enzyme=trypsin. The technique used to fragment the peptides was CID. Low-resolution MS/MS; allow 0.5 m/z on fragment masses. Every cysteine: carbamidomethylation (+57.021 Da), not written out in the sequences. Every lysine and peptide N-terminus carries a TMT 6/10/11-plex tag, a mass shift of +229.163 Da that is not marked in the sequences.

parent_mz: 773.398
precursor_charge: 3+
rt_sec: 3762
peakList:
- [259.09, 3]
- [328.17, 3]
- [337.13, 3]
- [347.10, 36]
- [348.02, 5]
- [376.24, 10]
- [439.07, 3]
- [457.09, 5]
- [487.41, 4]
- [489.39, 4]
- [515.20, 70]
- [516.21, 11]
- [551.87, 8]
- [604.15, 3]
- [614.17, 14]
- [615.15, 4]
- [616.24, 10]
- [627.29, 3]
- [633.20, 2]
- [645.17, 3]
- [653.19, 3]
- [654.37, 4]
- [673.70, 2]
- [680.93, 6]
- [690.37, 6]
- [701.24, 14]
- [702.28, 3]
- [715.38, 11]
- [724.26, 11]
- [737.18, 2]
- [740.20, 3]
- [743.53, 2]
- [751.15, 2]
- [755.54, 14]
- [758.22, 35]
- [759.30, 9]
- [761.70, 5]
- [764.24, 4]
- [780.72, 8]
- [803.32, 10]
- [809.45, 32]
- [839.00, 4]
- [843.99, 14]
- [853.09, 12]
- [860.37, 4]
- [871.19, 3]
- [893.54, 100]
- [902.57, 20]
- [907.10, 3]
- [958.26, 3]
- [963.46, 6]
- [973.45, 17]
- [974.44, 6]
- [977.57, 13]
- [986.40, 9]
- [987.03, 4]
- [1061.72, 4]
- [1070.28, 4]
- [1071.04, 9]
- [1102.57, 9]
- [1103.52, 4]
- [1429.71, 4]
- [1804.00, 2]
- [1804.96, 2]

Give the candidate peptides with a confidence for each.
FVDVLGLEEESLGSVPAPAC
Estimated confidence: 99%

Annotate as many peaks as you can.
893.54 [b15-H2O++], 515.20 [y5], 347.10 [y3], 758.22 [y8], 809.45 [b13++], 902.57 [b15++], 973.45 [b7], 614.17 [y6], 843.99 [b14-H2O++], 701.24 [y7], 977.57 [b17-H2O++], 853.09 [b14++], 715.38 [b11-H2O++], 516.21 [y5 M+1], 724.26 [b11++], 803.32 [b5], 616.24 [b9++], 1071.04 [b19++], 759.30 [y8 M+1], 1102.57 [b8], 986.40 [b17++], 690.37 [b4], 680.93 [b10++], 974.44 [b7 M+1], 1429.71 [b11-H2O], 1103.52 [b8 M+1], 860.37 [b6], 615.15 [y6 M+1], 740.20 [y8-H2O], 702.28 [y7 M+1], 871.19 [y9], 958.26 [y10], 1804.96 [b15 M+1], 1804.00 [b15]

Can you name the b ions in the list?
b4, b5, b6, b7, b8, b9, b10, b11, b13, b14, b15, b17 and b19.

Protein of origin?
Ubiquitin carboxyl-terminal hydrolase isozyme L1 (UCHL1, P09936), residues 28 to 47.

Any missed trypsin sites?
None were missed.